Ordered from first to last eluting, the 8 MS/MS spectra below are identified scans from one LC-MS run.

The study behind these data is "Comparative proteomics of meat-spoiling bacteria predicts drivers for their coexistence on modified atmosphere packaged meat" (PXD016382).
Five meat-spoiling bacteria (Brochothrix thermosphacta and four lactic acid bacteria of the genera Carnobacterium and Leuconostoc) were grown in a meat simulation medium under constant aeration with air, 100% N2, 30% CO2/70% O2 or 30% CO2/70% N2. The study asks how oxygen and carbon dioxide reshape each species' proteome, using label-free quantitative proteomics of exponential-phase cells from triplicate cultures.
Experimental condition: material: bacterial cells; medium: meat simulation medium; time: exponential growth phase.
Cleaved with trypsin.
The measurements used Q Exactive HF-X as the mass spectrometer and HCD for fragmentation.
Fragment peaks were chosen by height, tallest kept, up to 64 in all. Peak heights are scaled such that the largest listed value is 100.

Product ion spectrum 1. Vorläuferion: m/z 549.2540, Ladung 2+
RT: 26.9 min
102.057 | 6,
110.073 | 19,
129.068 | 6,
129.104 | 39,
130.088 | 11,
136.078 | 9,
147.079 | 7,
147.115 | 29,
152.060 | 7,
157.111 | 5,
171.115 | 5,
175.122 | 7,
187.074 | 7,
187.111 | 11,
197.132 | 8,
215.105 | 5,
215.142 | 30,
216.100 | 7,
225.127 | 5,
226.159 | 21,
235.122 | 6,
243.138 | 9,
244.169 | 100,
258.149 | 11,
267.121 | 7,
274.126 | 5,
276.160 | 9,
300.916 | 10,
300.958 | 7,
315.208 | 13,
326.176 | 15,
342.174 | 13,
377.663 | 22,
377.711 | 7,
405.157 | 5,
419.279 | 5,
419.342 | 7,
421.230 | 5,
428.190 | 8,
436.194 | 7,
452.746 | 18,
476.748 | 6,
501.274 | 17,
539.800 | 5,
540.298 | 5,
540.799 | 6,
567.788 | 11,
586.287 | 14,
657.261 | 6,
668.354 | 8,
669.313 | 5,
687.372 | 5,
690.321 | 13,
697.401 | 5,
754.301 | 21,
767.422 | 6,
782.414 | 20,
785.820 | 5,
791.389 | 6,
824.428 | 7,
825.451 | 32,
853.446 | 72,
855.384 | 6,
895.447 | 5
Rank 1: EITPSM[Oxidation]M[Oxidation]EK
Assignment confidence: 0.99
Annotated peaks:
mz,ion
147.115,y(1)
276.160,y(2)
657.261,y(5)
377.663,y(6)++
855.384,y(7)
428.190,y(7)++
243.138,b(2)
129.104,y(1)-H2O
130.088,y(1)-NH3
258.149,y(2)-H2O
690.321,y(6)-CH4SO
225.127,b(2)-H2O
326.176,b(3)-H2O
102.057,a(1)
215.142,a(2)

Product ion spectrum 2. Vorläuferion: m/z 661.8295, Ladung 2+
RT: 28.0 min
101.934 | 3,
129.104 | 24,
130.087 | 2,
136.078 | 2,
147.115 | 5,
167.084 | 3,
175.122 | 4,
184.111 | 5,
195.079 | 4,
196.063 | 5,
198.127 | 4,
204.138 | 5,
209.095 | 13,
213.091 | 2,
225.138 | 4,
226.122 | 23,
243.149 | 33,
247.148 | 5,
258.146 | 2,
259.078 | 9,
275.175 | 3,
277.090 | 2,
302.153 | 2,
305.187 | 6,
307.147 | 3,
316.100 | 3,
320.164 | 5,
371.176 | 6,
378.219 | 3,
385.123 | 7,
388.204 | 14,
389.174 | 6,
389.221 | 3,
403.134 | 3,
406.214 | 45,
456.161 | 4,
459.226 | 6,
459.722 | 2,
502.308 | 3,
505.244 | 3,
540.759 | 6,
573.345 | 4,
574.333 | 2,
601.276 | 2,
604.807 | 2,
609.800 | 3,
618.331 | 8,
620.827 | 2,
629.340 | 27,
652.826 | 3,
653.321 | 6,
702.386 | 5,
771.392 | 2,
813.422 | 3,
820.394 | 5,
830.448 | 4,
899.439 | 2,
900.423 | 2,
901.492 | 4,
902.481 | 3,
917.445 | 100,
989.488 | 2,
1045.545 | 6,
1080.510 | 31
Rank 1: NKYPSDLSGGER
Assignment confidence: 0.99
Annotated peaks:
mz,ion
175.122,y(1)
505.244,y(5)
618.331,y(6)
820.394,y(8)
917.445,y(9)
459.226,y(9)++
1080.510,y(10)
540.759,y(10)++
604.807,y(11)++
243.149,b(2)
406.214,b(3)
899.439,y(9)-H2O
900.423,y(9)-NH3
225.138,b(2)-H2O
226.122,b(2)-NH3
388.204,b(3)-H2O
378.219,a(3)
652.826,precursor-H2O++
653.321,precursor-NH3++
258.146,int(LSG)
136.078,immonium Y
Further peaks fit a co-eluting peptide: EM[Oxidation]GSAQEALNQK, 2+, precursor 661.32. Ions: y(1) 147.115, y(2) 275.175, b(2) 277.090, y(3) 389.221, y(4) 502.308, y(5) 573.345, y(6) 702.386, y(7) 830.448, y(8) 901.492, y(10) 1045.545

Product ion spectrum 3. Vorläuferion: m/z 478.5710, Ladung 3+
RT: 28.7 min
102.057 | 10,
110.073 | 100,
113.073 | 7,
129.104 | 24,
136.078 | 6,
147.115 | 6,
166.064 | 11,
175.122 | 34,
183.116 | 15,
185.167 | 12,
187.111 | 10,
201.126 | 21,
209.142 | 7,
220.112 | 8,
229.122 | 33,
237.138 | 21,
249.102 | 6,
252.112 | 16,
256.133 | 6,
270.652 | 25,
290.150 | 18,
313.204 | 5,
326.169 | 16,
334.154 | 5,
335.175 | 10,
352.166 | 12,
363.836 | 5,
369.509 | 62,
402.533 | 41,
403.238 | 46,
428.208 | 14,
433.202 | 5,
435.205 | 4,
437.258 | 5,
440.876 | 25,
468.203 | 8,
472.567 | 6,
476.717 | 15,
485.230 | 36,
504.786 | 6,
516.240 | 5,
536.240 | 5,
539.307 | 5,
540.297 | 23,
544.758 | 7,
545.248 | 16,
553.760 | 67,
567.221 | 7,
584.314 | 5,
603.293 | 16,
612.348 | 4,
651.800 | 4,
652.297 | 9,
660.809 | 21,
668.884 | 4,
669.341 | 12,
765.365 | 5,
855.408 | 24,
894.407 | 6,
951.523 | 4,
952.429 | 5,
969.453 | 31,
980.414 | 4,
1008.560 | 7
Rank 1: LDVHNGEEHLDR
Assignment confidence: 0.99
Annotated peaks:
mz,ion
175.122,y(1)
290.150,y(2)
403.238,y(3)
540.297,y(4)
270.652,y(4)++
669.341,y(5)
335.175,y(5)++
855.408,y(7)
428.208,y(7)++
969.453,y(8)
485.230,y(8)++
553.760,y(9)++
369.509,y(9)+++
603.293,y(10)++
402.533,y(10)+++
660.809,y(11)++
440.876,y(11)+++
229.122,b(2)
765.365,b(7)
894.407,b(8)
516.240,b(9)++
326.169,y(5)-H2O++
952.429,y(8)-NH3
476.717,y(8)-NH3++
544.758,y(9)-H2O++
545.248,y(9)-NH3++
651.800,y(11)-H2O++
652.297,y(11)-NH3++
201.126,a(2)
472.567,precursor-H2O+++
209.142,int(VH-CO)
237.138,int(VH)
252.112,int(HN)
352.166,int(DVH)
102.057,immonium E
110.073,immonium H

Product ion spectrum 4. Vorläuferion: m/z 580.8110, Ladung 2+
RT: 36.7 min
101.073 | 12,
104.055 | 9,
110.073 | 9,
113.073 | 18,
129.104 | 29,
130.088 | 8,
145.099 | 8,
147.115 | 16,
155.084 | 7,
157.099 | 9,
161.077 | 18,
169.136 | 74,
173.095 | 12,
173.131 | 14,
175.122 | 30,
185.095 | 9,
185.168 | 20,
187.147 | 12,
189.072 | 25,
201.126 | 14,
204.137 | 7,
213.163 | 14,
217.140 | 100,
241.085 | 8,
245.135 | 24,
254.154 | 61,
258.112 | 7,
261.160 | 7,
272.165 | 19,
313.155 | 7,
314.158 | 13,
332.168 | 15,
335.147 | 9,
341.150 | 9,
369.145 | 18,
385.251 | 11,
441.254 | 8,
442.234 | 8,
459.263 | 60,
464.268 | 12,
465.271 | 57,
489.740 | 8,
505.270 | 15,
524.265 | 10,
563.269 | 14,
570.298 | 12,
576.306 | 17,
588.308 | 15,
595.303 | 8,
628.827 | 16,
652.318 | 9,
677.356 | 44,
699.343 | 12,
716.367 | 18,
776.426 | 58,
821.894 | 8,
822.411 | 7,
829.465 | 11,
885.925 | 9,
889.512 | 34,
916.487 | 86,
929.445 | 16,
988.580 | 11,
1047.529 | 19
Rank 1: IMSLQEPTNK
Assignment confidence: 0.99
Annotated peaks:
mz,ion
147.115,y(1)
261.160,y(2)
459.263,y(4)
588.308,y(5)
716.367,y(6)
916.487,y(8)
1047.529,y(9)
524.265,y(9)++
245.135,b(2)
332.168,b(3)
129.104,y(1)-H2O
130.088,y(1)-NH3
441.254,y(4)-H2O
442.234,y(4)-NH3
570.298,y(5)-H2O
699.343,y(6)-NH3
314.158,b(3)-H2O
217.140,a(2)
313.155,int(PTN)
101.073,immonium Q
104.055,immonium M

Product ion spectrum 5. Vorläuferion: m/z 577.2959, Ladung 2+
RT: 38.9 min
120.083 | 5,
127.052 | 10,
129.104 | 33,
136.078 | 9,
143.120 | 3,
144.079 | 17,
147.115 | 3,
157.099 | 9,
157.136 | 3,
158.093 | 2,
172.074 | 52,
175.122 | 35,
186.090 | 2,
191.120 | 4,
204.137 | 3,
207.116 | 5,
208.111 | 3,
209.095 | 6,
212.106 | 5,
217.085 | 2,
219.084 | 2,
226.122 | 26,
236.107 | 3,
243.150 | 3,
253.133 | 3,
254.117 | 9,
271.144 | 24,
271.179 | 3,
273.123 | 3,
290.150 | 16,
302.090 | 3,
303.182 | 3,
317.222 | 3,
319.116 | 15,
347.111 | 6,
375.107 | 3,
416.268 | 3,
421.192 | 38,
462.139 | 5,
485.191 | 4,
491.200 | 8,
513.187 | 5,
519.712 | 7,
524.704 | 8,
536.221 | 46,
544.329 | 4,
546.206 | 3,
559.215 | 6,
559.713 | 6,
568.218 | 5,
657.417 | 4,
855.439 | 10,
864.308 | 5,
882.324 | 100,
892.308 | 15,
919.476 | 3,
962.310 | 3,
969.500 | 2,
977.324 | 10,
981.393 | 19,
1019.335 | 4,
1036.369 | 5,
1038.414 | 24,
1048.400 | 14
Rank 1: YADM[Oxidation]LQIGAR
Assignment confidence: 0.90
Annotated peaks:
mz,ion
175.122,y(1)
303.182,y(3)
416.268,y(4)
544.329,y(5)
657.417,y(6)
919.476,y(8)
158.093,y(1)-NH3
207.116,a(2)
136.078,immonium Y

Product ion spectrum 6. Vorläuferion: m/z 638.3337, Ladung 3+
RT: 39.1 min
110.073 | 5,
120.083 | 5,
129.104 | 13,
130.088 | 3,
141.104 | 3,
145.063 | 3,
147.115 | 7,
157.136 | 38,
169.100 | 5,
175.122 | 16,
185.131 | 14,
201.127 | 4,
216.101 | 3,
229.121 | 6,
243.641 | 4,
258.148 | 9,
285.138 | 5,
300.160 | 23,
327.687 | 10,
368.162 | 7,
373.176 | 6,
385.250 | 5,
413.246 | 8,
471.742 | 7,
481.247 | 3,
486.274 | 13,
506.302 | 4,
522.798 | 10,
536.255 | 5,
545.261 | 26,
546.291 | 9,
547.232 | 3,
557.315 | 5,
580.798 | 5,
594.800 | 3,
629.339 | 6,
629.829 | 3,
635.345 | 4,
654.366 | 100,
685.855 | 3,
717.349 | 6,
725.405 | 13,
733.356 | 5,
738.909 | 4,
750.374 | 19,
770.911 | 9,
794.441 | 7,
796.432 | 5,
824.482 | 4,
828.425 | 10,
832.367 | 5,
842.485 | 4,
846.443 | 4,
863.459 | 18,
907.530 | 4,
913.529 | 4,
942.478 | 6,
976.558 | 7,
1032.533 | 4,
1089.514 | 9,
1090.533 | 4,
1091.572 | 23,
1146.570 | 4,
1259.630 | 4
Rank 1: SGLDGIRNEM[Oxidation]VAPAPVDR
Assignment confidence: 0.99
Annotated peaks:
mz,ion
175.122,y(1)
486.274,y(4)
243.641,y(4)++
557.315,y(5)
654.366,y(6)
327.687,y(6)++
725.405,y(7)
824.482,y(8)
685.855,y(12)++
770.911,y(14)++
828.425,y(15)++
145.063,b(2)
258.148,b(3)
373.176,b(4)
942.478,b(9)
471.742,b(9)++
1089.514,b(10)
545.261,b(10)++
594.800,b(11)++
1259.630,b(12)
738.909,y(14)-CH4SO++
536.255,b(10)-H2O++
141.104,int(AP-CO)
169.100,int(AP)
201.127,int(LD-CO)
229.121,int(LD)

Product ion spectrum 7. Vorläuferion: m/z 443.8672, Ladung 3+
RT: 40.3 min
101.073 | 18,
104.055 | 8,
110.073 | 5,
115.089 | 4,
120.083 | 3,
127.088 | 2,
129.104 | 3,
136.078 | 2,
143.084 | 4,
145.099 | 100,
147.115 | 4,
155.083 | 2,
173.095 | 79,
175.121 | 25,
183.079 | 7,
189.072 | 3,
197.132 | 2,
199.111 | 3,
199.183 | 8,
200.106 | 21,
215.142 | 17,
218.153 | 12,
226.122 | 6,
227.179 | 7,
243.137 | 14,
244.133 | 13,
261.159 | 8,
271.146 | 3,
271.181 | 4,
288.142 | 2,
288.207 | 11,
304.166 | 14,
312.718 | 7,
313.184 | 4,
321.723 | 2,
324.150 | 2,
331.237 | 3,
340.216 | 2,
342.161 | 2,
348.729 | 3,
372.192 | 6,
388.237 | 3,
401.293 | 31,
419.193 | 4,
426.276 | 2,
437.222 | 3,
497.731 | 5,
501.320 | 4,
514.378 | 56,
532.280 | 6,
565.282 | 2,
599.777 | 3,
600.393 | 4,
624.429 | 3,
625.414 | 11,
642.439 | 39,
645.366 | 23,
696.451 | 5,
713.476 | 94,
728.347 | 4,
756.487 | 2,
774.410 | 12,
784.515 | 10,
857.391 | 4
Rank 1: MGFHEYQFDR
Assignment confidence: 0.90
Annotated peaks:
mz,ion
175.121,y(1)
437.222,y(3)
565.282,y(4)
728.347,y(5)
857.391,y(6)
497.731,y(7)++
599.777,y(9)++
189.072,b(2)
101.073,immonium Q
104.055,immonium M
110.073,immonium H
120.083,immonium F
136.078,immonium Y
Further peaks fit a co-eluting peptide: TAAQIILR, 2+, precursor 443.29. Ions: b(2) 173.095, b(3) 244.133, y(2) 288.207, b(4) 372.192, y(3) 401.293, y(4) 514.378, y(5) 642.439, y(6) 713.476, y(7) 784.515

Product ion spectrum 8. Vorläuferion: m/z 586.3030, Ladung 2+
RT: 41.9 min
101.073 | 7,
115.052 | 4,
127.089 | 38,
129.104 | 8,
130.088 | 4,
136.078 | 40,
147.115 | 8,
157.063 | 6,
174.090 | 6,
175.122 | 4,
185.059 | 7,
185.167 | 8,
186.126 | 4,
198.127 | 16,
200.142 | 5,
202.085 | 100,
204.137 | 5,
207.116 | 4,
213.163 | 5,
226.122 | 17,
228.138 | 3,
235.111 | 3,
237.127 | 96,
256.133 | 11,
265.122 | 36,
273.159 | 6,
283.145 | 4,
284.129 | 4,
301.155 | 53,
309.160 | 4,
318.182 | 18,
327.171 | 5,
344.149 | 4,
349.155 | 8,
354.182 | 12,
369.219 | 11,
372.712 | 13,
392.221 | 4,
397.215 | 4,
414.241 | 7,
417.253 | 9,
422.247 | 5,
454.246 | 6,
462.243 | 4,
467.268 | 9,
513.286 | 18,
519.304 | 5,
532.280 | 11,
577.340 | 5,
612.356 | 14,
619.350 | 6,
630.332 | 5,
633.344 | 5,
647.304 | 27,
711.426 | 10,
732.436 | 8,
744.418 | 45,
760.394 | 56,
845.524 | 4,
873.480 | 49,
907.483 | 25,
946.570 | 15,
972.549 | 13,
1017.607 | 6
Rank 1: TYYPQQLMK
Assignment confidence: 0.90
Annotated peaks:
mz,ion
147.115,y(1)
519.304,y(4)
744.418,y(6)
372.712,y(6)++
907.483,y(7)
454.246,y(7)++
265.122,b(2)
129.104,y(1)-H2O
130.088,y(1)-NH3
630.332,y(5)-NH3
237.127,a(2)
354.182,int(PQQ)
467.268,int(PQQL)
101.073,immonium Q
136.078,immonium Y